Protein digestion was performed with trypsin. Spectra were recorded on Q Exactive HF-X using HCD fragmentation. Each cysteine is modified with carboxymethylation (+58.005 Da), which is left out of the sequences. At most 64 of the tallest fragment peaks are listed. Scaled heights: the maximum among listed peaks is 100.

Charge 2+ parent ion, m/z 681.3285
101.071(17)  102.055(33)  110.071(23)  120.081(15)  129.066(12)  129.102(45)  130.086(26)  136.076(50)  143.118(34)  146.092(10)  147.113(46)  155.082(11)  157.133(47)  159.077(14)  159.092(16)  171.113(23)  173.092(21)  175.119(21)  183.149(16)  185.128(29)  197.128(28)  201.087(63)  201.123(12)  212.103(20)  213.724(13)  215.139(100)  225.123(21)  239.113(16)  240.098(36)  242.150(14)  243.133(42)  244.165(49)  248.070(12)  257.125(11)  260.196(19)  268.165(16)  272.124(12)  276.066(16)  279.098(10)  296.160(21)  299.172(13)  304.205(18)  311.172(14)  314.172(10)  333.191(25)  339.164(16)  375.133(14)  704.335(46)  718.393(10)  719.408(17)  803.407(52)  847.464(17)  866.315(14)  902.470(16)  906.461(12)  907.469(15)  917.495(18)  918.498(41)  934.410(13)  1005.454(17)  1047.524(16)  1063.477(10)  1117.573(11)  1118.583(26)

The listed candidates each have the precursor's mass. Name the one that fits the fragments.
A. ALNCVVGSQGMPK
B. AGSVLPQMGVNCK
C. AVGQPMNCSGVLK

Candidate A, ALNCVVGSQGMPK.

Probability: 99%
Peak annotations: y1 (147.113), y2 (244.165), y7 (704.335), y8 (803.407), y9 (902.470), y10 (1063.477), b2 (185.128), b3 (299.172), y1-H2O (129.102), y1-NH3 (130.086), a2 (157.133), NCV internal (375.133), Q immonium (101.071)